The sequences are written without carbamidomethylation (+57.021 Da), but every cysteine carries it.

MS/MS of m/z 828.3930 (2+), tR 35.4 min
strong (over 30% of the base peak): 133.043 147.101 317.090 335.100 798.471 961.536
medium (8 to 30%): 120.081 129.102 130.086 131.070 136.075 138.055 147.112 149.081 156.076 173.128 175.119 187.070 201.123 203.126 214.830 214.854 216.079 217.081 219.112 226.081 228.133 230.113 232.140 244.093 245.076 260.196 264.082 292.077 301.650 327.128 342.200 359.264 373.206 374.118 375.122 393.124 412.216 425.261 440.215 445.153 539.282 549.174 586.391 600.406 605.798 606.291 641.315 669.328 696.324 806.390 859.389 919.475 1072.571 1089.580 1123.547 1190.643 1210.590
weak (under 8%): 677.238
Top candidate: SSCMTQYPDNIVLK, 0.99
Modifications: only the fixed ones
Mass error: +1.2 ppm
Matched intensity: 42%
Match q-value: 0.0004
Species: Mus musculus
Order not fixed by the main ion series: S1-C3, T5-Q6, P8-D9, N10-I11
Assignments:
- 129.10: y1-H2O
- 130.09: y1-NH3
- 133.04: imm. C(cam)
- 136.08: imm. Y
- 147.11: y1
- 260.20: y2
- 317.09: b3-H2O
- 327.13: int(PDN)
- 335.10: b3
- 359.26: y3
- 393.12: int(CMT)
- 440.22: int(PDNI)
- 539.28: int(PDNIV)
- 549.17: b5-H2O
- 586.39: y5
- 677.24: b6-H2O
- 798.47: y7
- 961.54: y8
- 1072.57: y9-NH3
- 1190.64: y10

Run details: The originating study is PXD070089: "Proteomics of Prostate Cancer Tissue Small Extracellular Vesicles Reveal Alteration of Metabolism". The sample was prepared from Mus musculus. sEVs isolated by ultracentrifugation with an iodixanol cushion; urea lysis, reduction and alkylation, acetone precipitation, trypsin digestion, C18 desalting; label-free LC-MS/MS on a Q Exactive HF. The sample: material: prostate tissue small extracellular vesicles; extract: ultracentrifugation with iodixanol density cushion. The sample was digested using trypsin. For these measurements the instrument was Q Exactive HF and fragmentation was done by HCD.